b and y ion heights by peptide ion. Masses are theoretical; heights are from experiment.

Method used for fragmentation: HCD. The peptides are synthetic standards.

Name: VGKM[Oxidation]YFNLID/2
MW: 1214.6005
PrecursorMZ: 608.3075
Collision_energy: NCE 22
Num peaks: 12
134.04 3 y1
247.13 33 y2
285.19 4 b3
360.21 4 y3
428.70 6 b7++
474.26 5 y4
485.25 100 b8++
541.79 79 b9++
595.29 4 b5
742.36 7 b6
856.40 11 b7
969.49 69 b8

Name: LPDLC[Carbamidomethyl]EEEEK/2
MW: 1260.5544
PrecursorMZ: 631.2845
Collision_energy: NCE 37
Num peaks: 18
147.11 35 y1
211.14 14 b2
276.16 33 y2
326.17 59 b3
405.20 24 y3
439.26 4 b4
468.70 2 y7++
534.24 31 y4
574.74 64 y9++
599.29 2 b5
663.28 33 y5
728.33 2 b6
823.31 69 y6
857.37 2 b7
936.40 73 y7
986.41 1 b8
1051.42 100 y8
1148.48 33 y9

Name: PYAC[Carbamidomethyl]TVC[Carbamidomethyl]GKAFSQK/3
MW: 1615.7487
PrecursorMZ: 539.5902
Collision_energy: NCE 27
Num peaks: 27
147.11 9 y1
261.12 23 b2
275.17 2 y2
332.16 9 b3
362.20 5 y3
383.22 3 y7++
463.23 9 y8++
492.19 4 b4
509.27 5 y4
512.77 4 y9++
554.75 3 b10++
563.29 9 y10++
580.31 10 y5
593.24 7 b5
628.28 1 b11++
643.30 26 y11++
671.80 1 b12++
678.82 100 y12++
692.31 4 b6
708.40 2 y6
735.83 2 b13++
760.36 58 y13++
765.43 9 y7
852.34 1 b7
925.46 15 y8
1024.52 3 y9
1125.57 4 y10

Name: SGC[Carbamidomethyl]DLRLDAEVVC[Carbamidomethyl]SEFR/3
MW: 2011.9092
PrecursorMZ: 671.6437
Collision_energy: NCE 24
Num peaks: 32
145.06 5 b2
175.12 4 y1
305.09 4 b3
322.19 9 y2
349.65 16 y5++
399.18 24 y6++
420.12 3 b4
448.72 8 y7++
451.23 6 y3
459.21 7 b8++
494.73 9 b9++
538.26 34 y4
559.25 59 b10++
608.78 43 b11++
658.32 9 b12++
689.30 5 b6
698.29 100 y5
738.33 2 b13++
740.86 3 y12++
797.36 73 y6
802.39 3 b7
854.92 11 y14++
896.43 18 y7
917.41 6 b8
934.94 6 y15++
963.45 2 y16++
988.45 8 b9
1025.47 4 y8
1096.51 2 y9
1117.49 42 b10
1216.56 25 b11
1315.63 7 b12

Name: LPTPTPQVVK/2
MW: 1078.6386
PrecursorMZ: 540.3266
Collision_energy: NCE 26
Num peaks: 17
147.11 7 y1
211.14 24 b2
246.18 5 y2
312.19 30 b3
345.25 1 y3
384.73 22 y7++
435.26 22 y8++
483.78 69 y9++
510.29 2 b5
570.36 11 y5
671.41 5 y6
735.40 3 b7
768.46 100 y7
834.47 6 b8
869.51 47 y8
933.54 5 b9
966.56 9 y9

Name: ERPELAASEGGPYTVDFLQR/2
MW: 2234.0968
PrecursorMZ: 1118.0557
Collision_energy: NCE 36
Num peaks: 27
175.12 48 y1
286.15 40 b2
303.18 6 y2
416.26 4 y3
512.25 16 b4
549.26 2 b11++
563.33 100 y4
625.33 4 b5
678.36 12 y5
696.37 6 b6
767.40 8 b7
854.44 6 b8
878.47 6 y7
983.48 14 b9
1053.53 12 y19++
1097.52 18 b11
1138.59 8 y9
1195.61 6 y10
1252.63 18 y11
1357.64 4 b13
1468.71 12 y13
1539.74 8 y14
1610.78 8 y15
1672.78 26 b16
1723.86 6 y16
1932.93 4 b18
1949.96 8 y18

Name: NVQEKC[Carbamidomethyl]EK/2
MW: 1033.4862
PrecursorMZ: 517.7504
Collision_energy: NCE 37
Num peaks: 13
147.11 52 y1
214.12 51 b2
276.16 13 y2
342.18 15 b3
411.19 15 y6++
436.19 96 y3
460.73 38 y7++
471.22 5 b4
564.28 70 y4
693.32 75 y5
759.35 6 b6
821.38 100 y6
920.45 9 y7

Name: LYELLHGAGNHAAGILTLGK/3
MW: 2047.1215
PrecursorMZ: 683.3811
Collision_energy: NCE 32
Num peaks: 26
147.11 44 y1
204.13 94 y2
277.15 81 b2
317.22 39 y3
406.20 98 b3
418.27 44 y4
490.80 7 y10++
519.28 34 b4
531.35 24 y5
603.31 30 b11++
632.37 8 b5
638.83 27 b12++
640.36 60 y14++
701.46 28 y7
702.85 42 b14++
708.89 100 y15++
759.40 30 b15++
765.43 34 y16++
769.42 12 b6
772.49 79 y8
821.97 11 y17++
843.53 41 y9
886.49 28 y18++
968.03 10 y19++
1068.55 49 b10
1279.71 12 y14

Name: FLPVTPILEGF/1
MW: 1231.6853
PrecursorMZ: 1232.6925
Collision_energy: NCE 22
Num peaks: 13
358.21 2 b3
457.28 2 b4
465.23 4 y4
558.33 14 b5
655.38 2 b6
675.37 100 y6
768.47 20 b7
776.42 33 y7
881.55 27 b8
972.54 96 y9
1010.59 47 b9
1067.61 33 b10
1085.62 2 y10